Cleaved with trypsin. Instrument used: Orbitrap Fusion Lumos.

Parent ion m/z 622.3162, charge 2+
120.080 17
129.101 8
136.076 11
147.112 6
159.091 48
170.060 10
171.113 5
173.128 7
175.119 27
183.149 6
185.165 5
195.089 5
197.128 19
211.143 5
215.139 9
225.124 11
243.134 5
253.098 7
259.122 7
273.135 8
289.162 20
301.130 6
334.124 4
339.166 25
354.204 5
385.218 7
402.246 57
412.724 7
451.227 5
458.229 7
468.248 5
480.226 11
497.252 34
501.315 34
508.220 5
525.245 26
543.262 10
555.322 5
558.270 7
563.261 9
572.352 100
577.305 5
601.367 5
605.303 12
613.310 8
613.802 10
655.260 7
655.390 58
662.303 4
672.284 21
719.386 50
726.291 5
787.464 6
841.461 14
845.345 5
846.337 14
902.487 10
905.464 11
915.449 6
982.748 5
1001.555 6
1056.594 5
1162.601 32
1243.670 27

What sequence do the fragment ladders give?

The precursor m/z of 622.3162 at charge 2+ translates to a neutral mass of 1242.618 Da.

y ladder, read from the C-terminal end, beginning with water plus a proton (19.018):
y1 175.119: +156.101 = R
y2 289.162: +114.043 = N
y3 402.246: +113.084 = L/I
y4 501.315: +99.069 = V
y5 572.352: +71.037 = A
y6 719.386: +147.034 = M(+15.99)
y7 905.464: +186.078 = W
Interval from the last y ion to the full peptide (MH+): 338.16 = a gap, not read here

From the N-terminus, the b series, with one proton (1.007) as its origin:
b 225.124: +224.117 = a gap, not read here
b 339.166: +114.042 = N
b 525.245: +186.079 = W
b 672.284: +147.039 = M(+15.99)

Together the steps give <224.117>NWM(+15.99)AVLNR, with each open stretch written as its mass. L stands for leucine or isoleucine, which have the same mass.

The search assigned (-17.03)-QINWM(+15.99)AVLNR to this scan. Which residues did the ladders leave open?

The gap of 224.117 is (-17.03)-QI, calculated 224.116.
Total: 1242.618 Da calculated, 1242.618 Da from the precursor.

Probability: 0.99
Ion assignments:
| m/z | ion |
|---|---|
| 175.119 | y1 |
| 289.162 | y2 |
| 402.246 | y3 |
| 501.315 | y4 |
| 572.352 | y5 |
| 719.386 | y6 |
| 905.464 | y7 |
| 225.124 | b2 |
| 339.166 | b3 |
| 525.245 | b4 |
| 672.284 | b5 |
| 385.218 | y3-NH3 |
| 555.322 | y5-NH3 |
| 655.390 | y6-CH4SO |
| 508.220 | b4-NH3 |
| 655.260 | b5-NH3 |
| 726.291 | b6-NH3 |
| 197.128 | a2 |
| 497.252 | a4 |
| 613.310 | parent-H2O++ |
| 613.802 | parent-NH3++ |
| 171.113 | int. AV |
| 273.135 | int. NW-CO |
| 301.130 | int. NW |
| 334.124 | int. WM(+15.99) |
| 159.091 | immonium W |